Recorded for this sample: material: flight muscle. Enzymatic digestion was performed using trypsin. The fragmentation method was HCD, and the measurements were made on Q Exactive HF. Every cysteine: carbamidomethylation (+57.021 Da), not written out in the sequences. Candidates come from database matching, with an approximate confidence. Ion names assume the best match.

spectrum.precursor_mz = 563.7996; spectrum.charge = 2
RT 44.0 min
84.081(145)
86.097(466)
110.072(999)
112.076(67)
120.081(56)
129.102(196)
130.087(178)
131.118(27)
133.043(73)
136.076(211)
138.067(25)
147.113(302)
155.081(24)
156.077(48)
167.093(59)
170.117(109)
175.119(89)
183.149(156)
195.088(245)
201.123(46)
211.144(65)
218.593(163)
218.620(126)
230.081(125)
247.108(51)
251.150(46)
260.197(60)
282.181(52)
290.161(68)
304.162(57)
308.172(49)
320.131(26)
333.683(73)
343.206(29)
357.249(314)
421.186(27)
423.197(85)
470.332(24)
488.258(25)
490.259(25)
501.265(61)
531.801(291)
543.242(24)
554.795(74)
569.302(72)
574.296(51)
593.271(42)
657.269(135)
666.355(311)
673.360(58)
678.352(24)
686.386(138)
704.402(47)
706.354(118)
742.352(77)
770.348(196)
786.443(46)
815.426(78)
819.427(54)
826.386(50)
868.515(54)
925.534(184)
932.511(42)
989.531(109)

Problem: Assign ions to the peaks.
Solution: y1 +K (147.113); y2 +I (260.197); y3 +P (357.249); y4 +L (470.332); y6 +SM[+15.9949] (704.402); y7 +D (819.427); y8 +L (932.511); y9 +G (989.531); b2 +HG (195.088); b3 +L (308.172); b4 +D (423.197); b6 +SM[+15.9949] (657.269); b7 +L (770.348); y1-18 (129.102); y1-17 (130.087); y6-18 (686.386); y8-64 (868.515); y9-64 (925.534); b3-18 (290.161); b6-64 (593.271); b6-18^2 (320.131); b7-64 (706.354); a2 (167.093); a7 (742.352); precursor-64^2 (531.801); precursor-18^2 (554.795); internal LP-28 (183.149); internal LP (211.144); immonium K-17 (84.081); immonium L/I (86.097); immonium H (110.072)

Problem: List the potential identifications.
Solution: HGLDSM[+15.9949]LPIK (high, 99%)

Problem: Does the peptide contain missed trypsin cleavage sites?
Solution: No, none.

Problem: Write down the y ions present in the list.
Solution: y1, y2, y3, y4, y6, y7, y8 and y9.